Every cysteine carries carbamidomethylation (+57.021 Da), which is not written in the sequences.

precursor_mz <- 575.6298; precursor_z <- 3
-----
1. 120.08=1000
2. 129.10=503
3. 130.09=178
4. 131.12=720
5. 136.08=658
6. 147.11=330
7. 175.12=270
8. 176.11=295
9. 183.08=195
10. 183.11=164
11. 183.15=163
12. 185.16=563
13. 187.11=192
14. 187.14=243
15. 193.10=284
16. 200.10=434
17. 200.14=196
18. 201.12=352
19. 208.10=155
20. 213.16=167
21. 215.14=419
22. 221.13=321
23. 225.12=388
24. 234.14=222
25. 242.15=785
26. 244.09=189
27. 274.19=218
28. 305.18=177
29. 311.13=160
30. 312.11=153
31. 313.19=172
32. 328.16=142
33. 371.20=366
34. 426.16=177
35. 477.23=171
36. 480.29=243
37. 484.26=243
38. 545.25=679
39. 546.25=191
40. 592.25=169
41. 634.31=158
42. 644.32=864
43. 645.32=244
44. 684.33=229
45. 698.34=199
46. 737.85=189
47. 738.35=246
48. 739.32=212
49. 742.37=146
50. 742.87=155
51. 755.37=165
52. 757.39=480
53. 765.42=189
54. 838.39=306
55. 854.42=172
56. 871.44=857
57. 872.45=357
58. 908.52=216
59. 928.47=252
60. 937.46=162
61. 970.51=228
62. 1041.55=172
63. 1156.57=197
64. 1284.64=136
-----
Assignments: 129.10 [y1-H2O] | 131.12 [y2++] | 147.11 [y1] | 242.15 [b2] | 244.09 [y2-NH3] | 313.19 [b3] | 480.29 [b5-H2O] | 484.26 [b10++] | 684.33 [b7 or b14-H3PO4++] | 742.37 [y14++] | 757.39 [y15-H3PO4++] | 854.42 [b9 or y7-NH3] | 871.44 [y7] | 872.45 [y7 isotope] | 928.47 [y8] | 1041.55 [y9]
Match: LKAGQSVIGLQMGT[+79.9663]NK
Estimated confidence: secure
Other candidates: none in contention
Modified residues: phosphorylation on T14
Precursor mass error: -0.9 ppm
Explained intensity: 31%
Bonds covered: 8 of 15
Protein match: Calponin-3 (CNN3, Q15417)
Taxon: Homo sapiens
Observed mass: 1723.868 Da

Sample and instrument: Sampled organism(s): Homo sapiens. Sample details: strain: MCF7; material: exosomes. MS used: Q Exactive. Fragment masses are of low resolution, good to about 0.5 m/z.